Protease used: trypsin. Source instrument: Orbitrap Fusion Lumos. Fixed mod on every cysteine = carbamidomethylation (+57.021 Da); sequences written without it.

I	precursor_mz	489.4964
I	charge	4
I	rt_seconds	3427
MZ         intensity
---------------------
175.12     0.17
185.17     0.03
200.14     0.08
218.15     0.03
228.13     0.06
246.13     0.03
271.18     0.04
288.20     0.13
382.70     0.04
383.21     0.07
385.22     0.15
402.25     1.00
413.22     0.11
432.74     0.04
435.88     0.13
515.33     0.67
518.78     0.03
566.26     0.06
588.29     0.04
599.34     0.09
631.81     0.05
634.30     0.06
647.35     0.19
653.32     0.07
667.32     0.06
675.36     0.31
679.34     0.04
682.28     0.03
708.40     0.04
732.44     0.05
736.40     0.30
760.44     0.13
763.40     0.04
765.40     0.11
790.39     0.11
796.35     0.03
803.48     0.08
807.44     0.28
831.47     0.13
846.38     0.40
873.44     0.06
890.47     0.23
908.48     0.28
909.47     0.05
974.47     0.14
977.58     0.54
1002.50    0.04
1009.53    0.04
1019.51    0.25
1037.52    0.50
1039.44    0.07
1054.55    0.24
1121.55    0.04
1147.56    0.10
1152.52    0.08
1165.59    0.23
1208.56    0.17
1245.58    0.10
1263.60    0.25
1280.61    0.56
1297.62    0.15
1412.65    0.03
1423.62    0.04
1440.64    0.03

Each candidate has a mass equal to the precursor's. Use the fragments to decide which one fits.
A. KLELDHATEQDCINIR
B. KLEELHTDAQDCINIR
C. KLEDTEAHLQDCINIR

Best fit: A
Looking at matched b and y ions, we get 14 for A, 10 for B and 10 for C.

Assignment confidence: 99%
Peak assignments: 175.12 y1 | 200.14 internal IN-CO | 228.13 internal IN | 271.18 y2-NH3 | 288.20 y2 | 385.22 y3-NH3 | 402.25 y3 | 515.33 y4 | 566.26 y9-NH3^2 | 599.34 b5 | 631.81 b11-H2O^2 | 675.36 y5 | 708.40 a6 | 736.40 b6 | 790.39 y6 | 807.44 b7 | 890.47 b8-H2O | 908.48 b8 | 1009.53 a9 | 1019.51 b9-H2O | 1037.52 b9 | 1147.56 b10-H2O | 1165.59 b10 | 1263.60 b11-NH3 | 1280.61 b11 | 1412.65 a12 | 1423.62 b12-NH3 | 1440.64 b12